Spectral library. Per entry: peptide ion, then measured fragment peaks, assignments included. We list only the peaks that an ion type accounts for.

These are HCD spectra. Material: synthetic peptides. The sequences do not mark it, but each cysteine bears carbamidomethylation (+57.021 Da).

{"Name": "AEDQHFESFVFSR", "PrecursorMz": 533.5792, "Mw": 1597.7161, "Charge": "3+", "mz": [120.08,173.09,201.09,207.11,235.11,247.14,254.65,262.15,328.18,409.22,429.17,472.69,508.29,527.58,527.91,537.22,537.72,546.22,578.28,633.31,633.80,642.32,655.36,690.82,699.83,742.39,755.34,755.84,764.35,857.34,871.42,926.37,944.37,1018.50,1073.44,1091.45], "ab": [231,436,294,49,46,45,82,73,46,676,74,62,493,102,132,45,51,72,119,54,73,64,120,92,999,167,107,113,257,57,42,43,114,50,53,120], "ion": ["imm F","a2","b2","int. SF-28","int. SF","int. FV","y4^2","y2","y5^2","y3","b7^2","b8^2","y4","parent-18^3","parent-17^3","b9-18^2","b9-18^2 isotope","b9^2","y9^2","y10-18^2","y10-17^2","y10^2","y5","y11-18^2","y11^2","y6","y12-18^2","y12-18^2 isotope","y12^2","b7","y7","b8-18","b8","y8","b9-18","b9"]}
Certainty: 99%

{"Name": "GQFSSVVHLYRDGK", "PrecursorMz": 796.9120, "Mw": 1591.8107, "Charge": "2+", "mz": [110.07,120.08,129.10,136.07,147.11,169.06,186.09,204.13,319.16,333.16,475.26,489.20,551.27,606.28,630.84,638.33,686.35,695.35,695.85,704.37,723.86,751.41,787.90,788.41,842.40,888.47,955.49,970.52,987.53,1086.60,1173.63,1260.66,1389.70,1407.75], "ab": [122,187,711,171,147,184,935,171,177,252,134,110,287,107,160,423,154,215,368,412,214,536,217,387,110,999,274,111,866,260,408,516,173,328], "ion": ["imm H","imm F","y1-18","imm Y","y1","b2-17","b2","y2","y3","b3","y4","b5-18","b10-17^2","b6","y11^2","y5","b12-18^2","b12^2","y12-17^2","y12^2","b13^2","y6","parent-18^2","parent-17^2","b8","y7","b9","y8-17","y8","y9","y10","y11","b12","y12"]}
Certainty: 99%

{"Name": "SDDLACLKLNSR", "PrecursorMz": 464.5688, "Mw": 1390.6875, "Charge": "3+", "mz": [133.04,175.07,175.12,201.12,203.07,229.12,231.06,232.07,242.19,262.15,300.08,300.16,309.19,318.09,344.15,345.16,365.73,376.19,437.23,445.75,458.56,460.19,481.27,489.28,537.81,586.32,586.81,595.32,617.37,643.83,652.83,730.46,890.49,961.53], "ab": [13,184,13,61,230,49,12,31,10,13,27,23,15,170,18,22,22,47,14,191,19,18,594,121,319,40,50,999,117,47,303,83,60,37], "ion": ["imm C(cam)","a2","y1","int. DL-28","b2","int. DL","int. DD","int. AC","int. LK","y2","b3-18","int. DLA","y5^2","b3","int. DDL","int. LAC","y6^2","y3","y7-17^2","y7^2","parent-18^3","int. DLAC","y8^2","y4","y9^2","y10-18^2","y10-17^2","y10^2","y5","y11-18^2","y11^2","y6","y7","y8"]}
Certainty: 99%